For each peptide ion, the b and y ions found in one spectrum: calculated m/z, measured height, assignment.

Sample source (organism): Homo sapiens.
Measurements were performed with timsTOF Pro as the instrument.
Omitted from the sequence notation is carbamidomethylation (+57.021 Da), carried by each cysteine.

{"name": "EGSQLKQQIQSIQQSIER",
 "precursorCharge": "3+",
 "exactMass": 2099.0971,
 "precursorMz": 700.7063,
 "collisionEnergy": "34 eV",
 "mz_array": [402.162, 417.246, 570.804, 614.320, 632.336, 760.395, 798.921, 873.479, 899.458, 957.524, 960.511, 1012.542, 1088.569, 1140.601],
 "intensity_array": [24, 51, 59, 100, 43, 39, 84, 45, 61, 52, 25, 39, 94, 36],
 "annotation": ["b4", "y3", "b10^2", "b11^2", "y5", "y6", "b14^2", "y7", "b8", "y16^2", "y8", "b9", "y9", "b10"]}

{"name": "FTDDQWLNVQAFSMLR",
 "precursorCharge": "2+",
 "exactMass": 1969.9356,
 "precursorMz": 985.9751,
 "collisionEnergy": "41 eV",
 "mz_array": [288.203, 419.243, 506.276, 607.236, 653.344, 724.381, 793.315, 852.440, 906.399, 951.508, 1065.551, 1119.510, 1178.635, 1364.714],
 "intensity_array": [34, 91, 37, 53, 100, 16, 69, 58, 21, 71, 40, 16, 23, 42],
 "annotation": ["y2", "y3", "y4", "b5", "y5", "y6", "b6", "y7", "b7", "y8", "y9", "b9", "y10", "y11"]}

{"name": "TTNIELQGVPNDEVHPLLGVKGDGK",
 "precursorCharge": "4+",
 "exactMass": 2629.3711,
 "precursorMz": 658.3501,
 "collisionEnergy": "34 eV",
 "mz_array": [319.161, 376.183, 430.230, 504.278, 603.346, 672.356, 789.418, 837.944, 857.436, 983.588, 1156.616],
 "intensity_array": [56, 84, 61, 61, 36, 41, 56, 100, 44, 59, 30],
 "annotation": ["y3", "y4", "b4", "y5", "y6", "b6", "y15^2", "y16^2", "b8", "y10", "b22^2"]}

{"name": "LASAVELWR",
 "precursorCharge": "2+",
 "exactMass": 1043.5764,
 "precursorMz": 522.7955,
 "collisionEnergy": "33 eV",
 "mz_array": [474.282, 603.325, 702.393, 773.430, 860.462, 870.472, 931.500],
 "intensity_array": [85, 9, 57, 36, 100, 61, 45],
 "annotation": ["y3", "y4", "y5", "y6", "y7", "b8", "y8"]}

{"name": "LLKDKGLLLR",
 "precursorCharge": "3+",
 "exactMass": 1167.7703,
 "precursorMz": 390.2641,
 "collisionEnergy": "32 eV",
 "mz_array": [227.175, 288.203, 355.270, 401.287, 470.297, 514.371, 528.350, 571.393, 814.515],
 "intensity_array": [62, 91, 21, 77, 63, 86, 89, 37, 100],
 "annotation": ["b2", "y2", "b3", "y3", "b4", "y4", "y9^2", "y5", "y7"]}

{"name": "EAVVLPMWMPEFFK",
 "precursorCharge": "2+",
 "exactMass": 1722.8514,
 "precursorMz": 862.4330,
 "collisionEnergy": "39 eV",
 "mz_array": [300.155, 399.224, 512.308, 667.345, 740.401, 798.385, 984.465, 1115.505, 1212.558, 1325.642, 1424.711],
 "intensity_array": [100, 28, 34, 32, 28, 5, 31, 19, 22, 17, 14],
 "annotation": ["b3", "b4", "b5", "y5", "b7", "y6", "y7", "y8", "y9", "y10", "y11"]}

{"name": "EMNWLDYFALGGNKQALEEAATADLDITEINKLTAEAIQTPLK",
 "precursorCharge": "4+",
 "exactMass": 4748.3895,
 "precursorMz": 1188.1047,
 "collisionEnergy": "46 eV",
 "mz_array": [357.250, 458.297, 674.297, 699.440, 770.477, 820.382, 884.412, 885.504, 899.520, 919.930, 976.472, 1099.455, 1113.615, 1141.033, 1235.176, 1270.695, 1312.783],
 "intensity_array": [66, 85, 48, 92, 19, 97, 59, 100, 76, 75, 99, 58, 82, 24, 69, 11, 64],
 "annotation": ["y3", "y4", "b5", "y6", "y7", "b14^2", "b15^2", "y16^2", "y8", "b16^2", "b17^2", "b8", "y20^2", "b20^2", "y23^2", "y24^2", "y12"]}

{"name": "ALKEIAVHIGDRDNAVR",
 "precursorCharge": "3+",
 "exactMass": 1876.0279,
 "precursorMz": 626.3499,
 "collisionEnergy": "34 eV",
 "mz_array": [365.701, 423.215, 442.266, 459.267, 508.268, 574.327, 576.797, 626.331, 661.850, 718.392, 730.395, 782.913, 846.961, 902.444, 1015.528],
 "intensity_array": [49, 42, 45, 25, 43, 22, 55, 53, 37, 100, 58, 47, 33, 34, 31],
 "annotation": ["y6^2", "y7^2", "b4", "y4", "y9^2", "b11^2", "y10^2", "y11^2", "y12^2", "y13^2", "y6", "y14^2", "y15^2", "y8", "y9"]}

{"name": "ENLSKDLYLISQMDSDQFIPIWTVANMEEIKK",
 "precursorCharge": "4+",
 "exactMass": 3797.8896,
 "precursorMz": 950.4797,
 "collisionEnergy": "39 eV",
 "mz_array": [357.177, 595.327, 731.392, 768.392, 777.417, 779.919, 800.415, 836.461, 909.995, 962.498, 963.478, 1076.562, 1132.567, 1198.087, 1262.117, 1362.175, 1556.790, 1558.830],
 "intensity_array": [46, 94, 8, 53, 58, 76, 74, 20, 57, 44, 87, 59, 71, 65, 100, 16, 8, 75],
 "annotation": ["b3", "b10^2", "y12^2", "b13^2", "y6", "y13^2", "b7", "y14^2", "y15^2", "y8", "b8", "b9", "y19^2", "y20^2", "y21^2", "y23^2", "y26^2", "y13"]}

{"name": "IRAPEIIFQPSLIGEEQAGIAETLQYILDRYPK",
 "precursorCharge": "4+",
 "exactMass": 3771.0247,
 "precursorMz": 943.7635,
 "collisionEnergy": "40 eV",
 "mz_array": [397.250, 470.784, 534.814, 563.330, 583.340, 626.856, 678.357, 680.409, 683.398, 739.940, 793.493, 805.433, 832.972, 861.975, 890.486, 897.493, 926.004, 940.561, 990.033, 997.041, 1067.588, 1068.620, 1119.076, 1147.587, 1204.129, 1252.705, 1304.187, 1352.713, 1353.229, 1609.858],
 "intensity_array": [54, 57, 55, 53, 66, 40, 46, 100, 46, 38, 38, 26, 33, 38, 62, 46, 49, 35, 51, 27, 24, 44, 29, 40, 31, 10, 58, 39, 35, 19],
 "annotation": ["b7^2", "b8^2", "b9^2", "y4", "b10^2", "b11^2", "y5", "b6", "b12^2", "b13^2", "b7", "y13^2", "b15^2", "y14^2", "y15^2", "b16^2", "y16^2", "b8", "y17^2", "b18^2", "y8", "b9", "y19^2", "y20^2", "y21^2", "b11", "y23^2", "y24^2", "b25^2", "y13"]}

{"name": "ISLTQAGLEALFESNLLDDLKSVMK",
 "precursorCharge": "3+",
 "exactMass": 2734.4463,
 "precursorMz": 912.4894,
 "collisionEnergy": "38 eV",
 "mz_array": [415.255, 543.314, 581.331, 614.351, 671.372, 705.433, 819.924, 820.460, 876.466, 911.985, 913.499, 935.487, 976.506, 984.536, 1033.048, 1061.559, 1097.077, 1161.106, 1161.655, 1268.172, 1311.688],
 "intensity_array": [66, 53, 60, 68, 74, 57, 25, 40, 68, 70, 9, 23, 56, 42, 69, 19, 87, 63, 34, 83, 100],
 "annotation": ["b4", "b5", "y10^2", "b6", "b7", "y6", "y14^2", "y7", "y15^2", "y16^2", "b9", "y8", "y17^2", "b10", "y18^2", "y19^2", "y20^2", "y21^2", "y10", "y23^2", "y24^2"]}

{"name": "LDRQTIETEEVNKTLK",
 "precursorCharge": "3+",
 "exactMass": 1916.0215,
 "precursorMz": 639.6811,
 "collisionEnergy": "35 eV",
 "mz_array": [307.666, 361.245, 385.219, 416.250, 428.730, 479.254, 480.772, 489.340, 513.278, 531.295, 603.382, 614.326, 702.451, 727.410, 829.423, 831.493, 856.452, 957.500, 960.536, 1061.584, 1086.543, 1190.626, 1215.585],
 "intensity_array": [31, 49, 28, 22, 50, 31, 36, 28, 17, 57, 100, 60, 19, 20, 43, 37, 18, 19, 20, 30, 8, 18, 21],
 "annotation": ["b5^2", "y3", "b3", "y7^2", "b7^2", "b8^2", "y8^2", "y4", "b4", "y9^2", "y5", "b5", "y6", "b6", "b14^2", "y7", "b7", "b8", "y8", "y9", "b9", "y10", "b10"]}

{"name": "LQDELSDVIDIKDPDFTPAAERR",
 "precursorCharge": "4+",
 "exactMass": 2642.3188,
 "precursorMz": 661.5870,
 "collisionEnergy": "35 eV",
 "mz_array": [331.220, 350.198, 357.177, 486.219, 580.296, 599.304, 602.337, 637.810, 685.364, 699.390, 701.857, 815.913, 872.455, 900.431, 921.989, 947.506, 979.503, 1023.019, 1079.561, 1159.585],
 "intensity_array": [26, 100, 60, 53, 46, 47, 53, 56, 64, 31, 65, 62, 69, 28, 80, 22, 22, 59, 20, 38],
 "annotation": ["y2", "y6^2", "b3", "b4", "y10^2", "b5", "y5", "y11^2", "b12^2", "y6", "y12^2", "y14^2", "y15^2", "b8", "y16^2", "y8", "y17^2", "y18^2", "y19^2", "y10"]}